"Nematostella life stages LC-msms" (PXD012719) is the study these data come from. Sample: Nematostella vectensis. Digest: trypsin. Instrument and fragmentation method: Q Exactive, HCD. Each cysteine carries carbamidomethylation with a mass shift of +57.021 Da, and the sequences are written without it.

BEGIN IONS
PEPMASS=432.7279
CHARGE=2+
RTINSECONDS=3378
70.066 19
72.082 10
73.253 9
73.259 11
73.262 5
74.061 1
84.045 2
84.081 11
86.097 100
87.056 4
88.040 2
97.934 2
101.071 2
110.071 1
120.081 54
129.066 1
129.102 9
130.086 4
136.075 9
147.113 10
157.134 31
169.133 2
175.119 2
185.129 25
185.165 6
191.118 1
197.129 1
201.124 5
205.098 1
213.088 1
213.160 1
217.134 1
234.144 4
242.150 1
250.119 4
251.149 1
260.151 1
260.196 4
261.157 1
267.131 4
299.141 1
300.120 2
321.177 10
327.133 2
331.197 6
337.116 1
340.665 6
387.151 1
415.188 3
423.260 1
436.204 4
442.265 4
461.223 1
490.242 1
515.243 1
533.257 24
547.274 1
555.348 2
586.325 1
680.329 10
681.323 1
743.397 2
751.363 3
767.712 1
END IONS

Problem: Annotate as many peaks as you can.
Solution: 147.113 = y1 +K, 234.144 = y2 +S, 321.177 = y3 +S, 436.204 = y4 +D, 533.257 = y5 +P, 267.131 = y5 2+, 680.329 = y6 +F, 340.665 = y6 2+, 751.363 = y7 +A, 185.129 = b2 +LA, 129.102 = y1-H2O, 130.086 = y1-NH3, 515.243 = y5-H2O, 157.134 = a2, 213.088 = int PD, 300.120 = int PDS, 387.151 = int PDSS, 70.066 = imm P, 84.081 = imm K-NH3, 86.097 = imm L/I, 88.040 = imm D, 120.081 = imm F

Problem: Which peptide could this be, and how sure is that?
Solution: LAFPDSSK 0.99

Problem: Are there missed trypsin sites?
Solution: No site was missed.

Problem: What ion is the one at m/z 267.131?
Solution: For m/z 267.131, the assignment is y5 2+: the last 5 residues (PDSSK), charge 2+.

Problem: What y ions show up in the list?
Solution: y1, y2, y3, y4, y5, y6 and y7.